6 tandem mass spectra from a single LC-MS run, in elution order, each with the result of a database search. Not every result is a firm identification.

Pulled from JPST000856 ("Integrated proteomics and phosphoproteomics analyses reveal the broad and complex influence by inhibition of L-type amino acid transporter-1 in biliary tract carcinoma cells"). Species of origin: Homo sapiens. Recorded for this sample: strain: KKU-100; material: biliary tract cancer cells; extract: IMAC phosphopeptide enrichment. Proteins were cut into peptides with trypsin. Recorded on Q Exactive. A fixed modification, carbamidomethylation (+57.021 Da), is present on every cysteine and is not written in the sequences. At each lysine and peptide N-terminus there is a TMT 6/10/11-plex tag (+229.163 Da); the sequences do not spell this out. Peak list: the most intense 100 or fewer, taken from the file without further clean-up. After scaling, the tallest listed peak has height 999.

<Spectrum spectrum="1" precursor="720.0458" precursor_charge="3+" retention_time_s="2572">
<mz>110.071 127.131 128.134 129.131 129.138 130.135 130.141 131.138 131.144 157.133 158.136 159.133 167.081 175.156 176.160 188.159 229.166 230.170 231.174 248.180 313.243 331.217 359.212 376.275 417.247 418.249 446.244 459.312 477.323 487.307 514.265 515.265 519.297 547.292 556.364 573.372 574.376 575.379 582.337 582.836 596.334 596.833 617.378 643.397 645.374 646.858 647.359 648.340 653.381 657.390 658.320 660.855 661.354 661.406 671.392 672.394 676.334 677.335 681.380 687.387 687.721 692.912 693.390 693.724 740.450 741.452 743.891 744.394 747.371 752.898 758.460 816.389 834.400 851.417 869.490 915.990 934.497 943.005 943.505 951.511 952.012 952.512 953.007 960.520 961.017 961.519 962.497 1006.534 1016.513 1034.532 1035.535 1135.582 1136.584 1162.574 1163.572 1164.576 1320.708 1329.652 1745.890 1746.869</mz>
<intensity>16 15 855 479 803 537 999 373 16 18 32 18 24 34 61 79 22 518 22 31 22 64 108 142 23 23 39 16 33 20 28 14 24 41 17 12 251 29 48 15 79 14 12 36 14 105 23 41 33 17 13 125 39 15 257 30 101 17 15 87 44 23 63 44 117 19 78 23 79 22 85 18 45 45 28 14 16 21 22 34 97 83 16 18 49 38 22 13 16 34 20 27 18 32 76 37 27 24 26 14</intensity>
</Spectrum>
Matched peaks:
y1 +K: 376.275
y2 +T: 477.323
y3 +P: 574.376
b1 +E: 359.212
b2 +S: 446.244
b3 +T: 547.292
b4 +E: 676.334
b5 +A: 747.371
b6 +S: 834.400
b7^2 +K: 596.334
b8 +E: 1320.708
b8^2: 660.855
y2-H2O: 459.312
y3-H2O: 556.364
y4-H3PO4: 643.397
y5-H3PO4: 740.450
y6-H3PO4: 869.490
y8-H3PO4^2: 657.390
y9-H3PO4^2: 692.912
b4-H2O: 658.320
b6-H2O: 816.389
b10-H3PO4^2: 743.891
a1: 331.217
a2: 418.249
a3: 519.297
a4: 648.340
precursor-H3PO4^3: 687.387
internal KE: 487.307
internal EASK: 645.374
internal SKEP: 671.392
whole tag: 230.170
reporter: 127.131
reporter: 128.134
reporter: 129.131
reporter: 129.138
reporter: 130.135
reporter: 130.141
reporter: 131.138
reporter: 131.144
whole tag 13C: 231.174
y3 13C: 575.379
b7^2 13C: 596.833
b8^2 13C: 661.354
internal SKEP 13C: 672.394
b4 13C: 677.335
precursor-H3PO4^3 13C: 687.721
y5-H3PO4 13C: 741.452
b10-H3PO4^2 13C: 744.394
Best hit: ESTEASKEPS(ph)PTK - very high
Modifications: phosphorylation on S10 | Error: -0.9 ppm | Share of listed intensity explained: 80% | Observed mass: 2157.116 Da

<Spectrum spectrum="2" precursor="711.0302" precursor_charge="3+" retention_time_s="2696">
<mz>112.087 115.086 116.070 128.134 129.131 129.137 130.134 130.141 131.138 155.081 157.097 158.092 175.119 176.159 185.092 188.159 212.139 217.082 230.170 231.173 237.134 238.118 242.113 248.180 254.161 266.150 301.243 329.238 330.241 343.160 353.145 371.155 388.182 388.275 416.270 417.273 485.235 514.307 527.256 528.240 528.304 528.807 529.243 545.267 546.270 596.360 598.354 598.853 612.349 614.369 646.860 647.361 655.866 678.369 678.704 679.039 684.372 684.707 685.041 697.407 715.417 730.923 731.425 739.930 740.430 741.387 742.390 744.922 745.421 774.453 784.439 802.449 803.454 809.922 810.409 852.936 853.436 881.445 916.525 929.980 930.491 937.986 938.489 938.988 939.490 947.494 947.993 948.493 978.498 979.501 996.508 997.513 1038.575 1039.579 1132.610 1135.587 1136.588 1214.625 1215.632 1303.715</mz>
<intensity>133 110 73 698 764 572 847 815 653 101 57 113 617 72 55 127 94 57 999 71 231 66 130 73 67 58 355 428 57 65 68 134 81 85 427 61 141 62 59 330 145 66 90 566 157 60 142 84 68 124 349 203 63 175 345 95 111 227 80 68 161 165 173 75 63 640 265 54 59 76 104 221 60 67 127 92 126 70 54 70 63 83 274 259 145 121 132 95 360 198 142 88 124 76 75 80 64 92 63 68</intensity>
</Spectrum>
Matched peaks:
y1 +R: 175.119
y5: 545.267
y7 +PV: 741.387
b1 +V: 329.238
b2 +S: 416.270
b4 +PT: 614.369
b5 +T: 715.417
b6 +S: 802.449
b8^2 +PR: 528.304
b10^2 +PA: 612.349
y1-NH3: 158.092
y5-H2O: 527.256
y5-NH3: 528.240
y8-H3PO4: 810.409
y9-H3PO4: 881.445
y10-H3PO4: 978.498
y17-H3PO4^2: 852.936
b4-H2O: 596.360
b5-H2O: 697.407
b6-H2O: 784.439
b8-NH3: 1038.575
b11-H3PO4^2: 646.860
b13-H3PO4^2: 744.922
a1: 301.243
a2: 388.275
a6: 774.453
precursor-H3PO4^3: 678.369
internal PG: 155.081
internal SP-CO: 157.097
internal SP: 185.092
internal SE: 217.082
internal PGS: 242.113
internal PR: 254.161
internal PGSE: 371.155
immonium R-NH3: 112.087
whole tag: 230.170
reporter: 128.134
reporter: 129.131
reporter: 129.137
reporter: 130.134
reporter: 130.141
reporter: 131.138
whole tag 13C: 231.173
b1 13C: 330.241
b2 13C: 417.273
b8^2 13C: 528.807
y5-NH3 13C: 529.243
y5 13C: 546.270
b11-H3PO4^2 13C: 647.361
precursor-H3PO4^3 13C: 678.704
precursor-H3PO4^3 13C2: 679.039
y7 13C: 742.390
b13-H3PO4^2 13C: 745.421
b6 13C: 803.454
y17-H3PO4^2 13C: 853.436
y10-H3PO4 13C: 979.501
b8-NH3 13C: 1039.579
Best hit: VSPTTSPRPAS(ph)PVPGSER - very high
Modifications: phosphorylation on S11 | Error: +0.7 ppm | Share of listed intensity explained: 76% | Observed mass: 2130.069 Da

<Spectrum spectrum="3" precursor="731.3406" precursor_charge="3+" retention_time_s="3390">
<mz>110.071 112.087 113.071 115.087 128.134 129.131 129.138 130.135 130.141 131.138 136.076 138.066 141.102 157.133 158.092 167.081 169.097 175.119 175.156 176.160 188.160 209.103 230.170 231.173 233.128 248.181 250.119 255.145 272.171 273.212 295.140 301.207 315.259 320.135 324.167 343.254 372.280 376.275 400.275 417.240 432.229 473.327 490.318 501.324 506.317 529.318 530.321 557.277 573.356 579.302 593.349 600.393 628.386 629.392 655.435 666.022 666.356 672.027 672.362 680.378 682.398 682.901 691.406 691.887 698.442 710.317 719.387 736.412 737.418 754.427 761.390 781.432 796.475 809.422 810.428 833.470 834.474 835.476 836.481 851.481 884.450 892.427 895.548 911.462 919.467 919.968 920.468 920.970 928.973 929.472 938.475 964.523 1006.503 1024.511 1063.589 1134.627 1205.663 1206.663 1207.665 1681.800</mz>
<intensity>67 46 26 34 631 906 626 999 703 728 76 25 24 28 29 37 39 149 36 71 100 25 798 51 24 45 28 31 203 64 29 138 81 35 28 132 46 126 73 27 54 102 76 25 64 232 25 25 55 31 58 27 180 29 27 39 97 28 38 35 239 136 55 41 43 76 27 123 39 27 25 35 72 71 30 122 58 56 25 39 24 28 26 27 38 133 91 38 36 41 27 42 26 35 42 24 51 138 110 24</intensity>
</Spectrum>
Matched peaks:
y1 +K: 376.275
y2 +N: 490.318
b1 +L: 343.254
b2 +Y: 506.317
b3 +S: 593.349
b4 +S: 680.378
b5 +E: 809.422
y3-H3PO4: 573.356
y4-H3PO4: 736.412
y5-H3PO4: 833.470
y5-H3PO4^2: 417.240
a1: 315.259
a5: 781.432
immonium R-NH3: 112.087
immonium Y: 136.076
whole tag: 230.170
reporter: 128.134
reporter: 129.131
reporter: 129.138
reporter: 130.135
reporter: 130.141
reporter: 131.138
whole tag 13C: 231.173
y4-H3PO4 13C: 737.418
b5 13C: 810.428
y5-H3PO4 13C: 834.474
y5-H3PO4 13C2: 835.476
y5-H3PO4 13C3: 836.481
Best hit: LYSSEES(ph)RPYT(ph)NK - very high
Modifications: phosphorylation on S7 and phosphorylation on T11 | Error: -0.3 ppm | Share of listed intensity explained: 62% | Observed mass: 2191.000 Da

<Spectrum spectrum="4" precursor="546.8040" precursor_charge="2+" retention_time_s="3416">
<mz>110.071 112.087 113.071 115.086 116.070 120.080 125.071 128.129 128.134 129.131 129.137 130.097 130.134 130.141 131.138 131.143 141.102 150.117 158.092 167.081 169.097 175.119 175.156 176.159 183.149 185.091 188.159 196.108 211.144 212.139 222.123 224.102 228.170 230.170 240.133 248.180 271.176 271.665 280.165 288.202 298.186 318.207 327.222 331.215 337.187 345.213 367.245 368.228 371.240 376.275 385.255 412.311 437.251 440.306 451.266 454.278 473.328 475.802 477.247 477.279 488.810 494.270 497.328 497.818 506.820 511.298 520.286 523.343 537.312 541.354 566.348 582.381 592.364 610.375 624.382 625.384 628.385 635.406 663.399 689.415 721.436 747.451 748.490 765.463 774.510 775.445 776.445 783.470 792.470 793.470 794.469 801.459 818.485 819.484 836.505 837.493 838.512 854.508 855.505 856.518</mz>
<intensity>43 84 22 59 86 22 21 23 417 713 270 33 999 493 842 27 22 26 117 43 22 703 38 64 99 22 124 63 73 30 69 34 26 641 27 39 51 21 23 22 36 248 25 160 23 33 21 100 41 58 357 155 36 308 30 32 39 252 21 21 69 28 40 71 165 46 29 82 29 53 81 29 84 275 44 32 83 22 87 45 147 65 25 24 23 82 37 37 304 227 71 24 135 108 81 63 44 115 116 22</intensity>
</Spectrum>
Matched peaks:
y1 +R: 175.119
y2 +L: 288.202
y3 +P: 385.255
b1 +P: 327.222
b2 +L: 440.306
b3 +T: 541.354
y1-NH3: 158.092
y2-NH3: 271.176
y3-H2O: 367.245
y3-NH3: 368.228
y4-H3PO4: 454.278
b3-H2O: 523.343
b4-H3PO4: 610.375
a2: 412.311
precursor-H3PO4^2: 497.818
immonium R-NH3: 112.087
whole tag: 230.170
reporter: 128.129
reporter: 128.134
reporter: 129.131
reporter: 129.137
reporter: 130.134
reporter: 130.141
reporter: 131.138
reporter: 131.143
Best hit: PLTS(ph)PLR - moderate
Observed mass: 1091.593 Da

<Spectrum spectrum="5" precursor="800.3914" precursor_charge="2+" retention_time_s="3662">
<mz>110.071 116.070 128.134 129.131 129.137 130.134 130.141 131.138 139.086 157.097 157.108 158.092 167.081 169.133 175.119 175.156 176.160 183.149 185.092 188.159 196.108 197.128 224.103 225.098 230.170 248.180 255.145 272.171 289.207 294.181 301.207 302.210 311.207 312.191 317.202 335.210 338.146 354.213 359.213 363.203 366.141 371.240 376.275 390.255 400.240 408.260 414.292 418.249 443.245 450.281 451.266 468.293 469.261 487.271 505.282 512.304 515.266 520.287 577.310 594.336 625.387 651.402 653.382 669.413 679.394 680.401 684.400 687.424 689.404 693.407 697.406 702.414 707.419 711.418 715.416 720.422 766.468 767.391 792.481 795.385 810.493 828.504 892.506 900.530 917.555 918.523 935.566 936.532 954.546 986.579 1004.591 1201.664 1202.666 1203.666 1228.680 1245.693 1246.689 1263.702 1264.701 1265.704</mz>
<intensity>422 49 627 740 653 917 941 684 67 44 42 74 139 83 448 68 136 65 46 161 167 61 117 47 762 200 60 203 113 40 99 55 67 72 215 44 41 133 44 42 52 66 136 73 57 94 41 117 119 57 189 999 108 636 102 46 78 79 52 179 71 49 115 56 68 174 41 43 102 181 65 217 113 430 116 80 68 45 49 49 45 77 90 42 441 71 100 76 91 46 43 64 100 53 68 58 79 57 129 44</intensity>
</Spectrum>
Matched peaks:
y1 +R: 175.119
y3 +PV: 371.240
y4 +P: 468.293
b1 +S: 317.202
b2 +T: 418.249
b5 +S(ph)PI: 795.385
y1-H2O: 157.108
y1-NH3: 158.092
y3-NH3: 354.213
y4-H2O: 450.281
y4-NH3: 451.266
y6-H3PO4: 594.336
y6-NH3^2: 338.146
y7-H3PO4: 707.419
y9-H3PO4: 917.555
b2-H2O: 400.240
b3-H3PO4: 487.271
b5-H3PO4: 697.406
b6-H3PO4: 810.493
a1: 289.207
a2: 390.255
a5: 767.391
internal PPV: 294.181
whole tag: 230.170
reporter: 128.134
reporter: 129.131
reporter: 129.137
reporter: 130.134
reporter: 130.141
reporter: 131.138
Best hit: STS(ph)PIIGS(ph)PPVR - high / ST(ph)SPIIGS(ph)PPVR - very low
The doubt is over which residue is modified.
Modifications: phosphorylation on S3 and phosphorylation on S8 | Error: +0.6 ppm | Share of listed intensity explained: 59% | Observed mass: 1598.768 Da

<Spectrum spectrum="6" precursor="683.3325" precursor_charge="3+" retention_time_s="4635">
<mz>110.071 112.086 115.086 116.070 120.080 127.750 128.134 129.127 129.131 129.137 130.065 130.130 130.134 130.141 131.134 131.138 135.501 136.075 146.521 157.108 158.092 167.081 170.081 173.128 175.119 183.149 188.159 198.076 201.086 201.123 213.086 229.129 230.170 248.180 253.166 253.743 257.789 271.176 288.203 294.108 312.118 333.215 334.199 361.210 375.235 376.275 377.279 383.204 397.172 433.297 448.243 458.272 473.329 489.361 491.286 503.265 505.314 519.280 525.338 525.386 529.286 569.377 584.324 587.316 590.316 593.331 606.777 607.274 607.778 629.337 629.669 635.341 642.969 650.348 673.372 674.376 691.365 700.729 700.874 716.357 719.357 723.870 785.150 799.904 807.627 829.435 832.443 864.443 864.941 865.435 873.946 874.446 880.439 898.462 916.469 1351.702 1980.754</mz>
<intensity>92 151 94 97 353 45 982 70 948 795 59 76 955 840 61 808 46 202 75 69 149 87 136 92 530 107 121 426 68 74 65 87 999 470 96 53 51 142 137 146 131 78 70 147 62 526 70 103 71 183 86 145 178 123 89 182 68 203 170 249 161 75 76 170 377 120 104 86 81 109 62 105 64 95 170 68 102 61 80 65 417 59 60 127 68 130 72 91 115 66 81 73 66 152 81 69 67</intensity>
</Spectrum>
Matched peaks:
y1 +R: 175.119
y2 +L: 288.203
y3 +S: 375.235
b1 +M: 361.210
b2 +S: 448.243
b3 +A: 519.280
b4 +A: 590.316
b5 +E: 719.357
b6 +L: 832.443
y1-H2O: 157.108
y1-NH3: 158.092
y2-NH3: 271.176
y4-CH4SO: 458.272
y5-CH4SO: 587.316
y6-CH4SO: 716.357
y7-CH4SO: 829.435
b8-H3PO4^2: 529.286
b10-H3PO4^2: 650.348
a1: 333.215
a3: 491.286
a5: 691.365
immonium R-NH3: 112.086
whole tag: 230.170
reporter: 128.134
reporter: 129.127
reporter: 129.131
reporter: 129.137
reporter: 130.130
reporter: 130.134
reporter: 130.141
reporter: 131.134
reporter: 131.138
Best hit: MSAAELRS(ph)LEEM(ox)SLR - very high
Modifications: phosphorylation on S8 and oxidation on M12 | Error: +3.6 ppm | Share of listed intensity explained: 57% | Observed mass: 2046.976 Da